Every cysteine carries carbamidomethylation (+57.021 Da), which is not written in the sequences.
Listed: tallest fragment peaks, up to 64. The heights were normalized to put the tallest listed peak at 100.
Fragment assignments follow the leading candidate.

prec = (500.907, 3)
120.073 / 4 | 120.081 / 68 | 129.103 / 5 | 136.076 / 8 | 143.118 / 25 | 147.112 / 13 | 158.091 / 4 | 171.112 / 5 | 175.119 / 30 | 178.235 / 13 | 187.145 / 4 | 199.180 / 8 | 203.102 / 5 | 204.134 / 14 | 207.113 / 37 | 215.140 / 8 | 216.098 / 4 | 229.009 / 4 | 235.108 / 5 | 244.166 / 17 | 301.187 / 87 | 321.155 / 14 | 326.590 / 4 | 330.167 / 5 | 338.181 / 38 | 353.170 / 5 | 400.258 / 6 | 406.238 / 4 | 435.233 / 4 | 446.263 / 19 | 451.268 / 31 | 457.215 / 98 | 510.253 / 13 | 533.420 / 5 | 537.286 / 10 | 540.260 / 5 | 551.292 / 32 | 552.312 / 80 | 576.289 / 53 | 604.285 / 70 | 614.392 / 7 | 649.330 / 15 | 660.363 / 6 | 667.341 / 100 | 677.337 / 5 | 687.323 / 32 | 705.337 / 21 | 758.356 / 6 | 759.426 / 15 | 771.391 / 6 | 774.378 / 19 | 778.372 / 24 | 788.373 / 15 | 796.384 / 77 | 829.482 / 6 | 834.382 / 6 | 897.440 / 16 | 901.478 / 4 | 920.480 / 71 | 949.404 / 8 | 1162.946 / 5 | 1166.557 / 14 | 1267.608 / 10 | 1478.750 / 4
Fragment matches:
175.12,y1 +R
338.18,y2 +Y
451.27,y3 +I
552.31,y4 +T
667.34,y5 +D
796.38,y6 +E
897.44,y7 +T
457.22,b4
604.29,b5 +F
705.34,b6 +T
353.17,b6²⁺
834.38,b7 +E
949.40,b8 +D
158.09,y1-NH3
321.16,y2-NH3
649.33,y5-H2O
778.37,y6-H2O
687.32,b6-H2O
576.29,a5
677.34,a6
187.15,internal TI-CO
215.14,internal TI
330.17,internal DTI
120.08,immonium F
136.08,immonium Y
Candidate: ARNDFTEDTIYR
Assignment confidence: 0.99
Modifications: none | Theoretical neutral mass: 1499.7005 Da | Backbone bonds with an ion: 8 of 11

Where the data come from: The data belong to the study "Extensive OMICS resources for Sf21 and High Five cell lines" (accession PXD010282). Organisms in this study: Spodoptera frugiperda and Trichoplusia ni. Experimental condition: strain: High Five; material: cells; extract: tryptic peptides, high pH reversed-phase prefractionated; method: MaxQuant Andromeda peak list, HCD FTMS. Enzyme: trypsin. The software merged each recognised isotope cluster into one peak at charge 1.